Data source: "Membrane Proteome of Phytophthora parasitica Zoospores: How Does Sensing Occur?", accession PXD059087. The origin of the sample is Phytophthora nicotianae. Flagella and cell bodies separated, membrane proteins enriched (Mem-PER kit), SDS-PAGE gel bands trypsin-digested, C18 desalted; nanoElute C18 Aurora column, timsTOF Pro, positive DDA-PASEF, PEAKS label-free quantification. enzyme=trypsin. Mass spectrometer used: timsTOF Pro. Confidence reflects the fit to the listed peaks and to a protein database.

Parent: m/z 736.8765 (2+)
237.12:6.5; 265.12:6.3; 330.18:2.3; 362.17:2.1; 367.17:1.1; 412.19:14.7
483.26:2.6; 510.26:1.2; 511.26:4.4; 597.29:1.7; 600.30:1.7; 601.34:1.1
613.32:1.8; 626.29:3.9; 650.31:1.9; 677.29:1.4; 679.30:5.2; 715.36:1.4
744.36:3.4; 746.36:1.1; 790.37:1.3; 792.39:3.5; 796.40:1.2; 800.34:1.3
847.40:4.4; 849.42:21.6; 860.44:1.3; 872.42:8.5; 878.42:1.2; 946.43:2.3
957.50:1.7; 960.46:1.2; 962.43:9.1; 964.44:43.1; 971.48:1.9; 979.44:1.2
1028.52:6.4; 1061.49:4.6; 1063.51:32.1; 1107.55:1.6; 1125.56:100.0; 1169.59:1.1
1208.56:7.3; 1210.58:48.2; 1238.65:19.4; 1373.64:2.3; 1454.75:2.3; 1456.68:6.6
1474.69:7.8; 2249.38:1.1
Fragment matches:
y5: 613.32
y6 +M: 744.36
y7 +Q: 872.42
y8 +V: 971.48
y9 +G: 1028.52
y10 +P: 1125.56
y11 +L: 1238.65
b6: 601.34
b8 +QM: 860.44
y10-H2O: 1107.55
b3-H2O: 330.18
b11-NH3: 1208.56
Suggested sequence: FSLPGVQMTTYTK - 0.99
Mods: none | Monoisotopic mass: 1471.7381 Da | Precursor error: +0.2 ppm | Backbone bonds with an ion: 7 of 12 | Precursor neutral mass: 1471.738 Da | Termini: one end was not made by the enzyme